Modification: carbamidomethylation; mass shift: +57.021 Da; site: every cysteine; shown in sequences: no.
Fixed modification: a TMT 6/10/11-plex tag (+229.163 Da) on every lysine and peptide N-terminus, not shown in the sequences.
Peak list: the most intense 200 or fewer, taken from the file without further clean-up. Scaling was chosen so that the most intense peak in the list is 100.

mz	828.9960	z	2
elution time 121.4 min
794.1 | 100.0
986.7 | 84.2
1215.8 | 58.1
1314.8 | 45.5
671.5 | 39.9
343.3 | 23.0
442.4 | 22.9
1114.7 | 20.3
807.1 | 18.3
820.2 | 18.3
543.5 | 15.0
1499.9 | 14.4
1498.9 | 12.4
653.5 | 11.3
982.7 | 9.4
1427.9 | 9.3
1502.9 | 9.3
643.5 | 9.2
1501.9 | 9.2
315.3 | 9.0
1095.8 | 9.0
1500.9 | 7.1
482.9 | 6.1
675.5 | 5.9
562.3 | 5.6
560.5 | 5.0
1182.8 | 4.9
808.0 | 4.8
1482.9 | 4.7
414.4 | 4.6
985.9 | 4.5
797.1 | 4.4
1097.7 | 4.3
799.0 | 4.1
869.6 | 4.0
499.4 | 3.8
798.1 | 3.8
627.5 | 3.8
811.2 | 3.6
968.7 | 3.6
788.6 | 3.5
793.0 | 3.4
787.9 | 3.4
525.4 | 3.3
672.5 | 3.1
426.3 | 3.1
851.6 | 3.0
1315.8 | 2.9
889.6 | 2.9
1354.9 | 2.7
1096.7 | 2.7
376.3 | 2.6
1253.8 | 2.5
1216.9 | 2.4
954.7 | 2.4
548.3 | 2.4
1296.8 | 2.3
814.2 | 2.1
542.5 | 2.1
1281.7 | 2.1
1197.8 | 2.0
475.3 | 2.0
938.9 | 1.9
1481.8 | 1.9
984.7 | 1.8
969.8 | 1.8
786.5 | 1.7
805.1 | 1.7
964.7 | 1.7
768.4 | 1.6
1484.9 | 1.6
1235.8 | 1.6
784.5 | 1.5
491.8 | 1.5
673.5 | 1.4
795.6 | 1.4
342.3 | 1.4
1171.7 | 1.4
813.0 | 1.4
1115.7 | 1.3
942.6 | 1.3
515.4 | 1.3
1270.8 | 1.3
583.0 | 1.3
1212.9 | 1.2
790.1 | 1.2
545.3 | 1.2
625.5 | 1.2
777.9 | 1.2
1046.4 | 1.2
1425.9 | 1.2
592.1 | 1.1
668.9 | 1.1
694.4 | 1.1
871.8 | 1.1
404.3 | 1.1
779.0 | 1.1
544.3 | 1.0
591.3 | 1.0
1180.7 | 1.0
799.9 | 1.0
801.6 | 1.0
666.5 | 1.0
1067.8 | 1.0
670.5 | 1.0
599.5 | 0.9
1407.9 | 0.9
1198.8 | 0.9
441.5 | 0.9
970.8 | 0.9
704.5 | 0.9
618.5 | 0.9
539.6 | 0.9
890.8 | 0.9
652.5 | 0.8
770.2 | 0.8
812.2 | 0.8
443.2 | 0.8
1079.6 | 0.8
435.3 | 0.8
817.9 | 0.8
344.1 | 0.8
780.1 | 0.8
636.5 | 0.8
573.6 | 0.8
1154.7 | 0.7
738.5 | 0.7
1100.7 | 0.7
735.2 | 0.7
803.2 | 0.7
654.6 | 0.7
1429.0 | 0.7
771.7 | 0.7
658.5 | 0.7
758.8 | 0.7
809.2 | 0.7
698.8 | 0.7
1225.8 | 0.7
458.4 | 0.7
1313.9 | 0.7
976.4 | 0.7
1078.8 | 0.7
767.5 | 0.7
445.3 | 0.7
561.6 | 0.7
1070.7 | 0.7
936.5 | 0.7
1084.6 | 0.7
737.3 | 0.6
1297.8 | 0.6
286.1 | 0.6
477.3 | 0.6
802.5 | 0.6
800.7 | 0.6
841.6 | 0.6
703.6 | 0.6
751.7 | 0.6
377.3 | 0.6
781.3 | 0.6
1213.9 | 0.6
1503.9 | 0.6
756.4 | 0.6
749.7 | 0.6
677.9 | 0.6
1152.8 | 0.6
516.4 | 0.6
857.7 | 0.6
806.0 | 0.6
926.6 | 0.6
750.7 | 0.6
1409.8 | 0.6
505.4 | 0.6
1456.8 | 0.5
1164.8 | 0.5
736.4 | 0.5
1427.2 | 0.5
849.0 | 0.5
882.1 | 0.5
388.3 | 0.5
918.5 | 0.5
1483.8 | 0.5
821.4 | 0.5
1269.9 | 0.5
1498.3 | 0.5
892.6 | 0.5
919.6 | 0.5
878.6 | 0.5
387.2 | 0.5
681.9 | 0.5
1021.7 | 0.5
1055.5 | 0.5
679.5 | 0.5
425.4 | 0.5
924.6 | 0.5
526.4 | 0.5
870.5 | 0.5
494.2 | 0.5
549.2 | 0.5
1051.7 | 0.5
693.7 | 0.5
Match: LVTQPTLLSATAGR
ID confidence: 0.99
Modified residues: only the fixed ones
Intensity explained: 56%
Residues the ladder does not order: A12-G13
Fragment annotation:
m/z 315.3: a1
m/z 343.3: b1
m/z 414.4: a2
m/z 442.4: b2
m/z 525.4: b3-H2O
m/z 526.4: b3-H2O M+1
m/z 543.5: b3
m/z 544.3: b3 M+1
m/z 562.3: y6
m/z 643.5: a4
m/z 653.5: b4-H2O
m/z 654.6: b4-H2O M+1
m/z 671.5: b4
m/z 672.5: b4 M+1
m/z 675.5: y7
m/z 788.6: y8
m/z 820.2: precursor-H2O²⁺
m/z 851.6: b6-H2O
m/z 869.6: b6
m/z 870.5: b6 M+1
m/z 889.6: y9
m/z 890.8: y9 M+1
m/z 954.7: a7
m/z 968.7: y10-H2O
m/z 969.8: y10-H2O M+1
m/z 982.7: b7
m/z 986.7: y10
m/z 1095.8: b8
m/z 1097.7: y11-NH3
m/z 1114.7: y11
m/z 1115.7: y11 M+1
m/z 1182.8: b9
m/z 1197.8: y12-H2O
m/z 1198.8: y12-H2O M+1
m/z 1215.8: y12
m/z 1216.9: y12 M+1
m/z 1253.8: b10
m/z 1296.8: y13-H2O
m/z 1297.8: y13-H2O M+1
m/z 1314.8: y13
m/z 1315.8: y13 M+1
m/z 1354.9: b11
m/z 1482.9: b13
m/z 1483.8: b13 M+1

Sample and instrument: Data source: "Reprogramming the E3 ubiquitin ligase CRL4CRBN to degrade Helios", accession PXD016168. Organism: Homo sapiens. Sample details: run type: fraction series; strain: Jurkat; material: cells; health: T-cell acute lymphoblastic leukemia cell line; time: 4 hours; tmt channels: vehicle (DMSO) x3, ALV1 1 µM, ALV2 1 µM; fraction: 21. The proteins were cleaved with trypsin. Precursors were fragmented using CID; instrument: Orbitrap Fusion Lumos. MS2 resolution: low (0.5 m/z tolerance).